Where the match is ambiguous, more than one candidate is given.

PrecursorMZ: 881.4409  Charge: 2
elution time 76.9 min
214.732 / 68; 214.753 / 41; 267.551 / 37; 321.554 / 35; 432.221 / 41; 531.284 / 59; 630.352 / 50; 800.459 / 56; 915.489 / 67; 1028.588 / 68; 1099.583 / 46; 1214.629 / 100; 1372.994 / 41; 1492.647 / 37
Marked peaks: 432.221 -> y3; 531.284 -> y4; 630.352 -> y5; 800.459 -> y6; 915.489 -> y7; 1028.588 -> y8; 1214.629 -> y10
ID: VVDSM[Oxidation]DALDK[Acetyl]VVQER 0.99
Intensity explained: 59%
Bond coverage: 7 of 14
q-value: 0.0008
Taxon: Homo sapiens
Residues the ladder does not order: V1-M5, D6-A7, Q13-R15

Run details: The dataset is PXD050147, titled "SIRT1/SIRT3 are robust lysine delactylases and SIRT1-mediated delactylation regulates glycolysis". The origin of the sample is Homo sapiens. Sample details: strain: HepG2; material: cells; health: hepatoblastoma; genotype: wild type; extract: lysine acetylation peptide enrichment (pan anti-Kac). The digest was prepared with trypsin. The instrument was Q Exactive HF, and the fragmentation method was HCD.